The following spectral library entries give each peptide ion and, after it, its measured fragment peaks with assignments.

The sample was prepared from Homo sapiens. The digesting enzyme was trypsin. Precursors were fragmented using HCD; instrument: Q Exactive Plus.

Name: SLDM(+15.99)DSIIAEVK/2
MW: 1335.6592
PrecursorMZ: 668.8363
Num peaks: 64
84.08 2 immonium K-NH3
86.10 12 immonium L/I
87.04 100
87.06 1
89.06 28
95.05 3
97.07 1
113.06 12
117.09 3
120.08 2
129.10 4 y1-H2O+
130.09 3 y1-NH3+
131.07 36
133.09 34
139.08 1
147.11 7 y1+
157.09 6
171.08 1
173.13 43 a2+
175.10 36
177.11 13
182.04 5
193.11 2
195.12 2
199.07 2
201.11 3
201.12 11 b2+
219.12 15
221.14 2
223.11 2
227.10 2
237.13 2
239.15 4
244.17 1
245.14 1
246.04 1
246.18 8 y2+
263.07 6
263.15 3
283.17 4
316.15 7 b3+
323.21 1
327.20 3
357.21 2 y3-H2O+
371.23 2 y7-H2O++
375.22 2 y3+
378.10 3 internal DM(+15.99)D
415.25 1
446.26 9 y4+
447.12 1
463.18 1 b4+
465.13 1 internal DM(+15.99)DS
536.78 2
559.34 6 y5+
560.20 2 b5-H2O+
566.36 1
578.21 1 b5+
672.43 3 y6+
759.46 5 y7+
874.48 7 y8+
957.52 2 y9-CH4SO+
1021.52 2 y9+
1072.55 5 y10-CH4SO+
1136.55 5 y10+
Confidence in the match: high